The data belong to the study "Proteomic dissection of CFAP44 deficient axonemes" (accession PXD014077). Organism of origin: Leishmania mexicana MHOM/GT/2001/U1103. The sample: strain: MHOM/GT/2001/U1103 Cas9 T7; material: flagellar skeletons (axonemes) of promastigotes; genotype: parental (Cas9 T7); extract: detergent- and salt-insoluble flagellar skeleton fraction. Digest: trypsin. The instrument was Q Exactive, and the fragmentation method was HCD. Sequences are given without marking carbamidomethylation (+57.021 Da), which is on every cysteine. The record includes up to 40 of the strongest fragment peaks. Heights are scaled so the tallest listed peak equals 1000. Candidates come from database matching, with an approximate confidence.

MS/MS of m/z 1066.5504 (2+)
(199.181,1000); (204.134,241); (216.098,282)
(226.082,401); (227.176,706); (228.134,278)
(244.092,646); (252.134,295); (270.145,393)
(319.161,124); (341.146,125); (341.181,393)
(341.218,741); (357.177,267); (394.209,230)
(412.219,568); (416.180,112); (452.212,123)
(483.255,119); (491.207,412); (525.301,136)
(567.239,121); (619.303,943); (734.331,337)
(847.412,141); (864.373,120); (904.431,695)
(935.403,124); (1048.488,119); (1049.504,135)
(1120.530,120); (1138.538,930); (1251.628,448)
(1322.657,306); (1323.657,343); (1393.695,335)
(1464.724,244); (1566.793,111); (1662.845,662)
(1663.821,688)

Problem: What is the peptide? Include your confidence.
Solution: IINEPTAAAIAYGLDKGDDGK
Confidence: very strong, 99%

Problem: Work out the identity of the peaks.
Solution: 204.134 is y2 | 319.161 is y3 | 491.207 is y5 | 619.303 is y6 | 734.331 is y7 | 847.412 is y8 | 904.431 is y9 | 1138.538 is y11 | 1251.628 is y12 | 1322.657 is y13 | 1393.695 is y14 | 1464.724 is y15 | 1662.845 is y17 | 227.176 is b2 | 341.218 is b3 | 416.180 is y4-H2O | 1120.530 is y11-H2O | 199.181 is a2 | 216.098 is internal-NE-CO | 226.082 is internal-NE-H2O | 228.134 is internal-IN | 244.092 is internal-NE | 252.134 is internal-PTA-H2O | 270.145 is internal-PTA | 341.146 is internal-NEP | 341.181 is internal-PTAA | 357.177 is internal-INE | 412.219 is internal-PTAAA | 525.301 is internal-PTAAAI | 1323.657 is y13 iso1